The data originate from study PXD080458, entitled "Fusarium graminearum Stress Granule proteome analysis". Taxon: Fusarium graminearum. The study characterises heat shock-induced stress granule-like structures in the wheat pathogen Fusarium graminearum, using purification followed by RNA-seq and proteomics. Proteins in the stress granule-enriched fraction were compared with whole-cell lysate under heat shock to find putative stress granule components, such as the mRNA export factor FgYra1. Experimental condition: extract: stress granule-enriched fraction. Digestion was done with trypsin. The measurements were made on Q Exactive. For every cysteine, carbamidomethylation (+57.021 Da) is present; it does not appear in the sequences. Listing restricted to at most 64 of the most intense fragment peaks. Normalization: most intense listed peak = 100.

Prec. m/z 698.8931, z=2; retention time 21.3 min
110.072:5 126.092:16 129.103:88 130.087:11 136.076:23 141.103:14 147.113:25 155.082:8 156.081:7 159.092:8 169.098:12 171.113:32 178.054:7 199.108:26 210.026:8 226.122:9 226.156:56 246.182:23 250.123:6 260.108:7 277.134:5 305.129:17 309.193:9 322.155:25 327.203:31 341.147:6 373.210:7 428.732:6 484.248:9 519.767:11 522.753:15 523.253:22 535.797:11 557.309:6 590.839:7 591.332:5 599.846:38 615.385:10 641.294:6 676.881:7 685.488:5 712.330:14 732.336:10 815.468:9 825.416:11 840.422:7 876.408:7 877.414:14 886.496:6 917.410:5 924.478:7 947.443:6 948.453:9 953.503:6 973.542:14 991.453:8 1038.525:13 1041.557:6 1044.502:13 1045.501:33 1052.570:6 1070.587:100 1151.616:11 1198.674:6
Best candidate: TPKPSAAEGQAIVK
Est. probability: 99%
PTMs: none; Elemental formula: C61H105N17O20; Error: -0.4 ppm; Intensity explained: 57%; Cleavages seen: 10 of 13; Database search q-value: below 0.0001; Measured neutral mass: 1395.772 Da
Fragment annotation:
1070.59,y11+
129.10,y1-H2O+
226.16,internal PK
599.85,y12++
171.11,a2+
327.20,b3+
199.11,b2+
147.11,y1+
246.18,y2+
973.54,y10+
1038.53,b11+
130.09,y1-NH3+
535.80,y11++
519.77,b11++
1151.62,b12+
615.39,y6+
484.25,b10++
815.47,y8+
309.19,b3-H2O+
590.84,y12-H2O++
1052.57,y11-H2O+
886.50,y9+
1198.67,y12+
591.33,y12-NH3++